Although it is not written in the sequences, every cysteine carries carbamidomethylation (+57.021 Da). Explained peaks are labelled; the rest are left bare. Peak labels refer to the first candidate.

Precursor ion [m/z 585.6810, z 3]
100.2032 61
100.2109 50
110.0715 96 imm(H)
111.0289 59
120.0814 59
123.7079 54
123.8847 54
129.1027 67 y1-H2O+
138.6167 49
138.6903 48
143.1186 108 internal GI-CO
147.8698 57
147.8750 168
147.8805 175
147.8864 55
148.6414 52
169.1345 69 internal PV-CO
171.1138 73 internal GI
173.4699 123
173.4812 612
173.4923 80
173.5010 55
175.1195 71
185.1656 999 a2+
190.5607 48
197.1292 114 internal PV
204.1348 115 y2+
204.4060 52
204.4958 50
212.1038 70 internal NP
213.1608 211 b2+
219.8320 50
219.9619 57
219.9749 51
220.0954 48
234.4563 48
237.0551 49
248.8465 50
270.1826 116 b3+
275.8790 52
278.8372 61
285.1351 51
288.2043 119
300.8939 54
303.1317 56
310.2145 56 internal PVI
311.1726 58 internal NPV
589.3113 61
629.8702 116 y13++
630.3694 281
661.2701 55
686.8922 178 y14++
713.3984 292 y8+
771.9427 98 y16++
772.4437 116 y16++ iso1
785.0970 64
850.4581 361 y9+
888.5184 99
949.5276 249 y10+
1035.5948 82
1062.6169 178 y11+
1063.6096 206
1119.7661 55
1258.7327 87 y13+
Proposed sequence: LVGINPVIVHGGGPQIGK
Estimated confidence: firm
Next best: none found
Mods: none | Formula: C80H135N23O21 | Calculated monoisotopic mass: 1754.0203 Da | Backbone bonds with an ion: 9 of 17 | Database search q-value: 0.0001 | Protein: Acetylglutamate kinase (argB, Q72C18) | Residues: 56-73 | Taxon: Nitratidesulfovibrio vulgaris | Order not fixed by the main ion series: L1-V2, P6-V7, G11-I16, G17-K18

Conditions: Sample source (organism): Nitratidesulfovibrio vulgaris str. Hildenborough. Sample details: strain: Hildenborough DSM 644; material: whole cell pellet; treatment: no sulfamethoxazole; dose: 0 µM; medium: hydrogen, acetate, sulfate; time: day 31, late stationary phase; extract: tryptic digest of crude extract. Proteolytic enzyme: trypsin. Acquisition: HCD on Orbitrap Fusion.